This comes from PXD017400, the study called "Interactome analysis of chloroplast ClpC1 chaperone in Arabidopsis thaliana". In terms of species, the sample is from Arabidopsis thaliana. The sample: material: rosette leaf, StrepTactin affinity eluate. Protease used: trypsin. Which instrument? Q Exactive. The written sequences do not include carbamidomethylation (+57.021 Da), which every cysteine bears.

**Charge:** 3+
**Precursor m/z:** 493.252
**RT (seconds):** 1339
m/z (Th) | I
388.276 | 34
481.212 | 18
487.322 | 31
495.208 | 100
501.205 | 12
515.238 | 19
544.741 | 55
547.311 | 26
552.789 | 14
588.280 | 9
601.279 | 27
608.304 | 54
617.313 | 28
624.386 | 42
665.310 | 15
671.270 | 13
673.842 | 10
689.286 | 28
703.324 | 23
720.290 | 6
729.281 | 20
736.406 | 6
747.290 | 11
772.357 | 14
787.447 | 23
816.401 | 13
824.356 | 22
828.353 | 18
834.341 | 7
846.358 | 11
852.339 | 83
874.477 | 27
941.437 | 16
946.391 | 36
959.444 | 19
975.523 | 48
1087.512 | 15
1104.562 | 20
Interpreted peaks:
487.322  y4
624.386  y5
787.447  y6
874.477  y7
975.523  y8
1104.562  y9
552.789  y9²⁺
617.313  y10²⁺
673.842  y11²⁺
608.304  y10-H2O²⁺
Matches:
1) MIEETSYHVLQK: 0.99
Mods: none; Elemental formula: C65H104N16O21S; Share of listed intensity explained: 30%; Observed mass: 1476.734 Da; Residues the ladder does not order: V9-K12